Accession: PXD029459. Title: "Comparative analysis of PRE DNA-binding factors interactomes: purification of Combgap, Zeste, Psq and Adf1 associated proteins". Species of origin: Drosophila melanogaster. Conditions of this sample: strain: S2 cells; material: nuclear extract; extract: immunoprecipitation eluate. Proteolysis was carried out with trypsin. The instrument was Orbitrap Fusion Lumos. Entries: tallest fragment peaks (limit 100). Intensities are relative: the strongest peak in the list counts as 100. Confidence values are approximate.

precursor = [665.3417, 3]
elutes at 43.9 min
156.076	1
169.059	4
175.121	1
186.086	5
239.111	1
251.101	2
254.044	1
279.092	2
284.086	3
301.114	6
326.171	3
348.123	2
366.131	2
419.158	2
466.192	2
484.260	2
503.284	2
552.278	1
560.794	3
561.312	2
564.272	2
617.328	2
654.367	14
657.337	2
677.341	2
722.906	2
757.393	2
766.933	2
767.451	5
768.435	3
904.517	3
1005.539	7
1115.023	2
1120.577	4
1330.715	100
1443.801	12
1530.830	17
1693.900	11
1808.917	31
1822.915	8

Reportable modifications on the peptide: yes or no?
No.

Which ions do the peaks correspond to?
y1 +R = 175.121; y4 +AHT = 484.260; y6 +GI = 654.367; y7 +I = 767.451; y8 +H = 904.517; y9 +T = 1005.539; y9++ = 503.284; y10 +D = 1120.577; y10++ = 560.794; y11++ +I = 617.328; y12 +P = 1330.715; y13 +L = 1443.801; y14 +S = 1530.830; y15 +Y = 1693.900; y16 +D = 1808.917; b2 +GQ = 186.086; b3 +D = 301.114; y10-NH3++ = 552.278; y12-NH3++ = 657.337; y14-NH3++ = 757.393; b2-NH3 = 169.059; b3-NH3 = 284.086; internal-TH = 239.111; internal-YS = 251.101; internal-PID = 326.171; internal-PIDTH = 564.272

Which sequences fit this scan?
{"GQDYSLPIDTHIGIAHTR": "99%"}

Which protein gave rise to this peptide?
glutamine--fructose-6-phosphate transaminase (isomerizing) (Gfat2, Q9VAW3), residues 75 to 92.

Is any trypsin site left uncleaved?
No missed cleavages.

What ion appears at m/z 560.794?
m/z 560.794 corresponds to y10++, i.e. the last 10 residues (DTHIGIAHTR), charge 2+.